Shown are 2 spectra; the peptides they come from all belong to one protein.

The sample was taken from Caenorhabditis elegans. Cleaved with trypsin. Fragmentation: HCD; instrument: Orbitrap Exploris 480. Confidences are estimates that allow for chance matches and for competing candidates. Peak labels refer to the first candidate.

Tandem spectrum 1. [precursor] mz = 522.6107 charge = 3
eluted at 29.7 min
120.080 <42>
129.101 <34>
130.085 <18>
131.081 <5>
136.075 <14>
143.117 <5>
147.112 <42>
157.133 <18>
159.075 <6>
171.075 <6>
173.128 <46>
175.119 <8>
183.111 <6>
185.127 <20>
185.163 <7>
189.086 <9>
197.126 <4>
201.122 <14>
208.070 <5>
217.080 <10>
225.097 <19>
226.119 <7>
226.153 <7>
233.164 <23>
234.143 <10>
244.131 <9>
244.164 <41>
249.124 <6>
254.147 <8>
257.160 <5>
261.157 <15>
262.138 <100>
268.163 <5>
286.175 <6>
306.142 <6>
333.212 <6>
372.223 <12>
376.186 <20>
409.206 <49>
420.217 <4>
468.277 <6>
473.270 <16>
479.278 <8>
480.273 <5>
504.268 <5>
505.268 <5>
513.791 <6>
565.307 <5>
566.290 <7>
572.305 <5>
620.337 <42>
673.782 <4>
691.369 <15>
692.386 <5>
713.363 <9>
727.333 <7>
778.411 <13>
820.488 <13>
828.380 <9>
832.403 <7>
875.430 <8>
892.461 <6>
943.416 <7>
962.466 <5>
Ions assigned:
mz,ion
120.080,F immonium
129.101,y1-H2O
130.085,y1-NH3
147.112,y1
157.133,a2
185.127,b2
226.119,int GAP
226.153,y2-H2O
244.164,y2
268.163,b3-H2O
286.175,b3
306.142,int SAF
372.223,y4
468.277,b5-H2O
473.270,y5
620.337,y6
691.369,y7
778.411,y8
875.430,b9
892.461,y9
962.466,y10-NH3
Candidate: IATVTTSNSAFTGAPK
Estimated confidence: 99%

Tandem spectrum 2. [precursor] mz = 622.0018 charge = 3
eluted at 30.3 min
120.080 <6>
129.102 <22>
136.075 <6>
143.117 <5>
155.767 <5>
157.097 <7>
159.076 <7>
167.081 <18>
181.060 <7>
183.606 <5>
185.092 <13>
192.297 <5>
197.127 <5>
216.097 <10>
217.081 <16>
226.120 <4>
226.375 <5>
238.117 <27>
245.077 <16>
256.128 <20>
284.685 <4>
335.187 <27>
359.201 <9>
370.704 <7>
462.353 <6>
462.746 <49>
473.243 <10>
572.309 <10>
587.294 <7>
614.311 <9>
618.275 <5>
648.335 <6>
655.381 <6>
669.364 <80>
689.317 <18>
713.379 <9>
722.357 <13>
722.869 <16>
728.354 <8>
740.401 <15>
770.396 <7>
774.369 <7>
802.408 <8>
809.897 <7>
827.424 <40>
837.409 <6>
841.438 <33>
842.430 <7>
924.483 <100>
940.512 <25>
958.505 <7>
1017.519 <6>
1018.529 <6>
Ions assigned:
mz,ion
157.097,int PS-CO
159.076,int SA
167.081,int PS-H2O
185.092,int PS
197.127,int VP
238.117,int PSA-H2O
256.128,int PSA
335.187,y6++
359.201,y3
370.704,y7++
462.746,y9++
473.243,y4
572.309,y5
655.381,b6
669.364,y6
740.401,y7
770.396,b7
827.424,y8
841.438,b8
924.483,y9
940.512,b9
Candidate: LNKGEIDAVPSAPVNPSR
Estimated confidence: 99%

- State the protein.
  GYF domain-containing protein gyf-1 (gyf-1, Q09237).

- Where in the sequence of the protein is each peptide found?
  IATVTTSNSAFTGAPK (769-784), LNKGEIDAVPSAPVNPSR (1088-1105).

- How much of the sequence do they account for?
  The peptides include 34 of the 1106 residues of the protein (3%).